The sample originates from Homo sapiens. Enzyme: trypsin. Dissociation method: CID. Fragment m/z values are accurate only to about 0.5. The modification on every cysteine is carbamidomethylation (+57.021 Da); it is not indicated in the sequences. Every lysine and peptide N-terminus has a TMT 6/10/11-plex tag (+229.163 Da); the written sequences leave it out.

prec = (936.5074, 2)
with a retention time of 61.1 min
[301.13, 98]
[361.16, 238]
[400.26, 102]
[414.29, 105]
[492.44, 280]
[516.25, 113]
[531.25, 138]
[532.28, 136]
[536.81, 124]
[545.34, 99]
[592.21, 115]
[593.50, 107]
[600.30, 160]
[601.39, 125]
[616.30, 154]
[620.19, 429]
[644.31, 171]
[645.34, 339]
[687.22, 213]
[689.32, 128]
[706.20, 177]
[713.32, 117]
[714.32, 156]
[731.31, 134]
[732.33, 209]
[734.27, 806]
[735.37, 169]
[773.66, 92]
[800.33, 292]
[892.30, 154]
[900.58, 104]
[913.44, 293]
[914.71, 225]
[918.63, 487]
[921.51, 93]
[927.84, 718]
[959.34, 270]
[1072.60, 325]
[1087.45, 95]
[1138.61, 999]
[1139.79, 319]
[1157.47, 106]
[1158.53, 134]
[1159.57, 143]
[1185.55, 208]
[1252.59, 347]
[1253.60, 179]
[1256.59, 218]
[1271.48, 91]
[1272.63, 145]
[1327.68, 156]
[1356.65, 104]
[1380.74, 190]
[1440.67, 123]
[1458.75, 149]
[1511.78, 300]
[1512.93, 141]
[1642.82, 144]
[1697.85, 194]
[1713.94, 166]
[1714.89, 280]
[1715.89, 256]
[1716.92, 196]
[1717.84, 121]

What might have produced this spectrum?
MMQNPQILAALQER (very high)

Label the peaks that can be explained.
b1 (361.16); y4 (545.34); a3 (592.21); y5 (616.30); b3 (620.19); y6 (687.22); a4 (706.20); b4 (734.27); b4 isotope (735.37); y7 (800.33); y8 (913.44); precursor-H2O++ (927.84); b6 (959.34); b7 (1072.60); y10 (1138.61); y10 isotope (1139.79); b8 (1185.55); y11 (1252.59); y11 isotope (1253.60); b9 (1256.59); b10 (1327.68); y12 (1380.74); b11 (1440.67); y13 (1511.78); y13 isotope (1512.93); b13 (1697.85)

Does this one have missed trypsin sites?
No missed sites.

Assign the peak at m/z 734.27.
The m/z 734.27 peak is b4, meaning the first 4 residues (MMQN), charge 1+.

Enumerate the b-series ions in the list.
b1, b3, b4, b6, b7, b8, b9, b10, b11 and b13.

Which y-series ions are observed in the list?
y4, y5, y6, y7, y8, y10, y11, y12 and y13.